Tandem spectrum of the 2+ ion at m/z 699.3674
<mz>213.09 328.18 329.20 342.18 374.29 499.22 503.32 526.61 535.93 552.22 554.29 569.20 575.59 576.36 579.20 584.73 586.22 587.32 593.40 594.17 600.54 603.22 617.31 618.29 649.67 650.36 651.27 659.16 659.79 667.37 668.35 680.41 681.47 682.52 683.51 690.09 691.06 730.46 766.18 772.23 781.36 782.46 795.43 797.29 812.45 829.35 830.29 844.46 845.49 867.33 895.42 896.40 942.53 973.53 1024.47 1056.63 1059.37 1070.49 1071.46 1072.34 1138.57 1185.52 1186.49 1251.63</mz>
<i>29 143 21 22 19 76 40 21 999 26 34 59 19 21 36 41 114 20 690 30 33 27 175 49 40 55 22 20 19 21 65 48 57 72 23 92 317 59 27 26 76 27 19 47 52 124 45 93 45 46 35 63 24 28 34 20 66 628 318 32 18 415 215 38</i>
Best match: VLDPENINENIK
Posterior probability: 99%
Also possible: none
Chemical formula: C60H100N16O22; Calculated monoisotopic mass: 1396.7198 Da; Precursor mass error: +0.3 ppm; Share of listed intensity explained: 70%; Backbone bonds with an ion: 10 of 11; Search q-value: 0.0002
Assigned peaks: y9^2 (535.93); y10^2 (593.40); y9 (1070.49); y10 (1185.52); y9 13C (1071.46); y10 13C (1186.49); y5 (617.31); b3 (328.18); y7 (844.46); precursor-H2O^2 (690.09); b7 (781.36); b6 (668.35); y6 (730.46); y5 13C (618.29); y7 13C (845.49); y4 (503.32); b11 (1251.63); b8 (895.42); b5 (554.29); b9 (1024.47); b2 (213.09); y8 (973.53); b7 13C (782.46); y3 (374.29); b10 (1138.57)

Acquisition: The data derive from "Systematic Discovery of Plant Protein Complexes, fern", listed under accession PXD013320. The sample was prepared from Ceratopteris richardii. Sample details: run type: fraction series; material: frond extract; extract: native extract, size exclusion chromatography. The protease here was trypsin. Acquisition instrument: Orbitrap Fusion. Low-resolution MS/MS; allow 0.5 m/z on fragment masses.